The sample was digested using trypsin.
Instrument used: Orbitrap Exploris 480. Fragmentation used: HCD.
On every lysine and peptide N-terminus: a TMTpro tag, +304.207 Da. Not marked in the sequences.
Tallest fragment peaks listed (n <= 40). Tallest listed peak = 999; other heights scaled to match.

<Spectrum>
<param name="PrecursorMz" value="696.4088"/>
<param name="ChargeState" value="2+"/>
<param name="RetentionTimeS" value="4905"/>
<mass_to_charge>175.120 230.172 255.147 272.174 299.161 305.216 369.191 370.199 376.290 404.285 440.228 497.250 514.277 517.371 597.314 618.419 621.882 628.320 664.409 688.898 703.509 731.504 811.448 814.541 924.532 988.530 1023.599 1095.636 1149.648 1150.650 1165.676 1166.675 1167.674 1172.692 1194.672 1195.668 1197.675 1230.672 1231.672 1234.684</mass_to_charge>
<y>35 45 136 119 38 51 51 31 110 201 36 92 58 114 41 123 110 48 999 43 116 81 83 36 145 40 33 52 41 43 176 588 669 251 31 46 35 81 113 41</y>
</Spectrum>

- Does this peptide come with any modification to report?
  Yes, as follows: oxidation on M5.

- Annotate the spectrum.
  y1 (175.12) | y2-NH3 (255.15) | y2 (272.17) | tag ion (305.22) | y3-NH3 (369.19) | a1 (376.29) | b1 (404.29) | y4-NH3 (497.25) | y4 (514.28) | b2 (517.37) | y5-CH4SO (597.31) | b3 (618.42) | p-CH4SO^2 (664.41) | a4 (703.51) | b4 (731.50) | y7-CH4SO (811.45) | b5-CH4SO (814.54) | y8-CH4SO (924.53) | y8 (988.53)

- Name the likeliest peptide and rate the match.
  {"VITIM[Oxidation]QNPR": "99%"}

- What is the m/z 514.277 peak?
  That's y4 at m/z 514.277, in other words the last 4 residues (QNPR), charge 1+.

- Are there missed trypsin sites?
  None present.

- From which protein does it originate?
  Small ribosomal subunit protein uS13 (Rps18, P62270), residues 67 to 75 (other genes whose proteins hold it: 1).

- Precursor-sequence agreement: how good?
  m/z (calc) = 696.4036; error = +7.4 ppm.